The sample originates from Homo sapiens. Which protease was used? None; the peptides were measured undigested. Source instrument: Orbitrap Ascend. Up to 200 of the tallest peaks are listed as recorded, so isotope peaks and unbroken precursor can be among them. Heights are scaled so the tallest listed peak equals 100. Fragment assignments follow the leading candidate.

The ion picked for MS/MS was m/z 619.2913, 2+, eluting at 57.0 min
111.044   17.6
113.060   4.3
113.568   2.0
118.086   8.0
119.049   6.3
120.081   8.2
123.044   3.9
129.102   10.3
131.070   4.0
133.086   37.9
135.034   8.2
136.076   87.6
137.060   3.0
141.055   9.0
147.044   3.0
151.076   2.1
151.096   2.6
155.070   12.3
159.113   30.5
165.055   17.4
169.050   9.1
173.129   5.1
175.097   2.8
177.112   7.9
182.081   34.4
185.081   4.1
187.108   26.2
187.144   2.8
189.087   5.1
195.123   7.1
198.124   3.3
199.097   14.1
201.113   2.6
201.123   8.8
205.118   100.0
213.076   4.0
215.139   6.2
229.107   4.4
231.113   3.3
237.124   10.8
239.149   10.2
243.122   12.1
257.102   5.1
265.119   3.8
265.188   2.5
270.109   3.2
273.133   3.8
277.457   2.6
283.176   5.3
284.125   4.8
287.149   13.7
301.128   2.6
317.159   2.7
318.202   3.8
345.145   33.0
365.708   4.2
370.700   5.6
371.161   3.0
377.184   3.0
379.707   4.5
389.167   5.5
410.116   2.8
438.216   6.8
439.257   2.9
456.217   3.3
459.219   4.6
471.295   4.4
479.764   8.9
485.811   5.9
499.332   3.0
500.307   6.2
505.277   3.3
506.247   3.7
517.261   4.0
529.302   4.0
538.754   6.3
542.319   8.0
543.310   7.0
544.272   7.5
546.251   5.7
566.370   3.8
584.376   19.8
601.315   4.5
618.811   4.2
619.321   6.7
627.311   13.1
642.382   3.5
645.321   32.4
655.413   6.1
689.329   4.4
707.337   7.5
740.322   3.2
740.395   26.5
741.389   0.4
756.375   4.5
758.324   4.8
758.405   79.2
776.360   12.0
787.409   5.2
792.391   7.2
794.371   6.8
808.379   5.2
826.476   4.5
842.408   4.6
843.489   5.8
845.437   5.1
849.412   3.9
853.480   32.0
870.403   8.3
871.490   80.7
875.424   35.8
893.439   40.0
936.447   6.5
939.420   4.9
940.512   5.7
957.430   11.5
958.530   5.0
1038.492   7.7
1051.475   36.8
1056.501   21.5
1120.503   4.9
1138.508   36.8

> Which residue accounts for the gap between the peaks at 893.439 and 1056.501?
A residue mass of 163.063, that of tyrosine (Y), matches the observed gap of 163.062.

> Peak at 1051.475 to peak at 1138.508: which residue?
Peak-to-peak difference 87.033; matches serine (S), residue mass 87.032.

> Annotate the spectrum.
mz,ion
182.081,y1
345.145,y2
849.412,y6
936.447,y7
1051.475,y8
1138.508,y9
187.108,b2
389.167,b4
517.261,b5
645.321,b6
792.391,b7
893.439,b8
1056.501,b9
1120.503,y9-H2O
284.125,b3-H2O
627.311,b6-H2O
875.424,b8-H2O
438.216,b8-H2O++
1038.492,b9-H2O
159.113,a2
377.184,internal QFT
459.219,internal DSKQ
505.277,internal KQFT
120.081,immonium F
136.076,immonium Y

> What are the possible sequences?
VSDSKQFTYY - firm

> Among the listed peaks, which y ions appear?
y1, y2, y6, y7, y8 and y9.

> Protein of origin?
Nuclear factor NF-kappa-B p100 subunit (NFKB2, Q00653), residues 317 to 326.

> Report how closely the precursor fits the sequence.
Theory gives m/z 619.2904; the error is then +1.4 ppm.